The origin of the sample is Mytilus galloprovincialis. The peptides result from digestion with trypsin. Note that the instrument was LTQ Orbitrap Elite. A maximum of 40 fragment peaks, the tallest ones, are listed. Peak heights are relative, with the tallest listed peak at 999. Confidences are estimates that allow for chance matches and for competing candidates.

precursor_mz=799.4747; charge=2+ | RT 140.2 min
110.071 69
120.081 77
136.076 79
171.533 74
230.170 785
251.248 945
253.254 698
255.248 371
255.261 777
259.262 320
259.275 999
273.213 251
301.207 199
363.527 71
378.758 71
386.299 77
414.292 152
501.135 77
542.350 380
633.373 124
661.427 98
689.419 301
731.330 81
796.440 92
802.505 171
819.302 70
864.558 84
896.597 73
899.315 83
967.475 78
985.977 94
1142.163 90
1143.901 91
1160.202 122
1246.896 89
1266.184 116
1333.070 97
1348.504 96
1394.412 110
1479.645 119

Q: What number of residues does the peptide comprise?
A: A total of 9 residues.

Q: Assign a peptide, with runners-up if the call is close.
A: [TMT6plex]-ALQFLYEQK[TMT6plex], 0.99

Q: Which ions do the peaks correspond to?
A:
  633.373 y3
  796.440 y4
  301.207 b1
  414.292 b2
  542.350 b3
  689.419 b4
  802.505 b5
  273.213 a1
  386.299 a2
  661.427 a4
  120.081 imm F
  136.076 imm Y
  230.170 cleaved tag

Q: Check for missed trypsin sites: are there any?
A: No, none.